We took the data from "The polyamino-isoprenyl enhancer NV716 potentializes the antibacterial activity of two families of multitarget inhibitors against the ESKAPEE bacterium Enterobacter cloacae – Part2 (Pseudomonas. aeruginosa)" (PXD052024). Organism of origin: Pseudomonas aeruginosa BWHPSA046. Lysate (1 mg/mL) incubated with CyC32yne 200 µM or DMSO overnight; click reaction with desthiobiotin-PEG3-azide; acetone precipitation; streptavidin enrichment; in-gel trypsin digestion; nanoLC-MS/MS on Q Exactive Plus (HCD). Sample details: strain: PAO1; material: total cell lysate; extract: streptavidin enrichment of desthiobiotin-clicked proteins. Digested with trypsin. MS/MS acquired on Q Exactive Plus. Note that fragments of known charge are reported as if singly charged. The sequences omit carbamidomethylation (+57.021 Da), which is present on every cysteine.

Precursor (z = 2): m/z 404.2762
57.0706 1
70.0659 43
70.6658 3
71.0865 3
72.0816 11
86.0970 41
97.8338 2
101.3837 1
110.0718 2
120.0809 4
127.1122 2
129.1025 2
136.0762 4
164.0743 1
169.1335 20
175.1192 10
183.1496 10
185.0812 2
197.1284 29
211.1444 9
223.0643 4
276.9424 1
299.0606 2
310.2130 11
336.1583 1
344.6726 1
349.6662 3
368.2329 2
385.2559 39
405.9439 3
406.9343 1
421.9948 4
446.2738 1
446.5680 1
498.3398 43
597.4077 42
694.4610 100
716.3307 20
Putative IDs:
- LPVIPIR 85%
- LPVLPLR 10%
These differ only by I and L, which have the same mass.
Molecular formula: C39H70N10O8
Monoisotopic mass: 806.5378 Da
Error: +0.0 ppm
Intensity explained: 86%
Identified fragments for the leading candidate:
57.0706 1 ?
70.0659 43 Imm-P
70.6658 3 ?
71.0865 3 ?
72.0816 11 Imm-V
86.0970 41 Imm-L/I
97.8338 2 ?
101.3837 1 ?
110.0718 2 ?
120.0809 4 ?
127.1122 2 ?
129.1025 2 ?
136.0762 4 ?
164.0743 1 ?
169.1335 20 PV-CO internal
175.1192 10 y1
183.1496 10 a2
185.0812 2 ?
197.1284 29 PV internal
211.1444 9 b2
223.0643 4 ?
276.9424 1 ?
299.0606 2 ?
310.2130 11 b3
336.1583 1 ?
344.6726 1 ?
349.6662 3 ?
368.2329 2 y3-NH3
385.2559 39 y3
405.9439 3 ?
406.9343 1 ?
421.9948 4 ?
446.2738 1 ?
446.5680 1 ?
498.3398 43 y4
597.4077 42 y5
694.4610 100 y6
716.3307 20 ?